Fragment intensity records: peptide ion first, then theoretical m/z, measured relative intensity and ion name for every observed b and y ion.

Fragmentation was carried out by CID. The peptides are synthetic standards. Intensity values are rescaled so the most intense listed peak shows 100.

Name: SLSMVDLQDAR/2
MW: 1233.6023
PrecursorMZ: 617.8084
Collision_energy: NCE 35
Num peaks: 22
175.119 2 y(1)
201.123 11 b(2)
246.156 13 y(2)
288.155 12 b(3)
359.180 4 y(6)^2
361.183 22 y(3)
408.714 4 y(7)^2
419.196 7 b(4)
474.234 5 y(8)^2
489.242 33 y(4)
518.264 88 b(5)
574.292 5 y(10)^2
602.326 19 y(5)
633.291 9 b(6)
717.353 100 y(6)
746.375 13 b(7)
816.421 52 y(7)
874.434 11 b(8)
947.461 18 y(8)
989.461 10 b(9)
1034.494 58 y(9)
1060.498 5 b(10)

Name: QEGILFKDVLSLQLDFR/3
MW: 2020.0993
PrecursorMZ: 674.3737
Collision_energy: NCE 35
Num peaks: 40
258.108 4 b(2)
275.653 1 y(4)^2
315.130 3 b(3)
322.187 100 y(2)
339.682 7 y(5)^2
396.224 14 y(6)^2
428.214 10 b(4)
437.214 44 y(3)
439.740 11 y(7)^2
466.248 4 b(8)^2
496.282 18 y(8)^2
515.782 6 b(9)^2
541.298 10 b(5)
550.298 86 y(4)
572.324 15 b(10)^2
603.330 19 y(10)^2
615.840 18 b(11)^2
667.377 10 y(11)^2
678.357 19 y(5)
688.366 17 b(6)
736.411 35 b(13)^2
740.912 28 y(12)^2
791.441 31 y(6)
792.953 25 b(14)^2
797.454 50 y(13)^2
816.461 6 b(7)
850.467 42 b(15)^2
853.996 6 y(14)^2
878.473 74 y(7)
882.506 49 y(15)^2
924.001 7 b(16)^2
931.488 7 b(8)
947.028 7 y(16)^2
991.557 19 y(8)
1030.557 7 b(9)
1090.625 7 y(9)
1143.641 6 b(10)
1205.652 1 y(10)
1230.673 4 b(11)
1343.757 3 b(12)

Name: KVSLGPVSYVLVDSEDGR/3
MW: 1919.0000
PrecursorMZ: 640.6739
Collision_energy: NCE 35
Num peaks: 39
228.171 1 b(2)
232.140 5 y(2)
243.158 2 b(5)^2
315.203 1 b(3)
339.638 1 y(6)^2
341.218 2 b(7)^2
347.167 12 y(3)
384.734 2 b(8)^2
389.172 8 y(7)^2
428.287 5 b(4)
445.714 12 y(8)^2
466.266 3 b(9)^2
476.210 20 y(4)
485.308 4 b(5)
495.249 3 y(9)^2
515.800 20 b(10)^2
563.242 43 y(5)
572.342 52 b(11)^2
576.780 1 y(10)^2
620.296 3 y(11)^2
621.876 100 b(12)^2
678.269 85 y(6)
679.390 65 b(13)^2
681.429 4 b(7)
722.906 21 b(14)^2
746.868 2 y(14)^2
768.461 7 b(8)
777.337 56 y(7)
787.427 19 b(15)^2
803.410 5 y(15)^2
844.941 14 b(16)^2
846.926 4 y(16)^2
873.451 6 b(17)^2
890.421 27 y(8)
896.460 2 y(17)^2
931.525 7 b(9)
989.490 3 y(9)
1030.593 16 b(10)
1143.677 8 b(11)

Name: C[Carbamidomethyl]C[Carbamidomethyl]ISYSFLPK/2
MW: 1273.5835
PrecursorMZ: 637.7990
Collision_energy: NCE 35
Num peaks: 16
244.166 20 y(2)
321.069 26 b(2)
357.250 7 y(3)
434.153 30 b(3)
504.318 10 y(4)
521.185 7 b(4)
557.784 4 y(9)^2
591.350 22 y(5)
684.248 2 b(5)
754.413 29 y(6)
841.445 100 y(7)
918.348 3 b(7)
954.529 68 y(8)
1031.432 15 b(8)
1114.560 3 y(9)
1128.485 1 b(9)

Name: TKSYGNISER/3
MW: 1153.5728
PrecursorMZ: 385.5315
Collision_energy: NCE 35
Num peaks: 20
175.119 15 y(1)
196.100 9 y(3)^2
230.150 10 b(2)
252.642 18 y(4)^2
304.162 49 y(2)
309.664 5 y(5)^2
317.182 3 b(3)
326.158 22 b(6)^2
338.175 4 y(6)^2
391.194 100 y(3)
419.706 1 y(7)^2
426.217 4 b(8)^2
463.222 18 y(8)^2
480.245 3 b(4)
504.278 19 y(4)
527.270 4 y(9)^2
537.267 5 b(5)
618.321 1 y(5)
651.310 37 b(6)
764.394 4 b(7)

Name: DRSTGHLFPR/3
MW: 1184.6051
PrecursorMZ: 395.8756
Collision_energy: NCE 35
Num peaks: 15
175.119 6 y(1)
266.666 4 y(4)^2
272.172 29 y(2)
327.651 100 b(6)^2
335.195 12 y(5)^2
363.706 1 y(6)^2
384.193 56 b(7)^2
419.240 87 y(3)
457.746 18 y(8)^2
460.215 3 b(4)
506.254 3 b(9)^2
517.237 36 b(5)
532.324 97 y(4)
535.796 1 y(9)^2
654.295 32 b(6)

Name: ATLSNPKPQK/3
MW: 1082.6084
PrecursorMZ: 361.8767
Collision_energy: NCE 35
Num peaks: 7
173.092 11 b(2)
356.211 5 y(6)^2
372.224 1 y(3)
399.727 17 y(7)^2
456.269 100 y(8)^2
469.259 1 b(9)^2
506.793 9 y(9)^2

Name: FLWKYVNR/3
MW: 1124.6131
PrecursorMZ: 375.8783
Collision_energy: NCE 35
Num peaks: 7
261.160 11 b(2)
289.162 3 y(2)
340.198 2 y(5)^2
388.230 2 y(3)
433.238 100 y(6)^2
489.780 16 y(7)^2
551.294 4 y(4)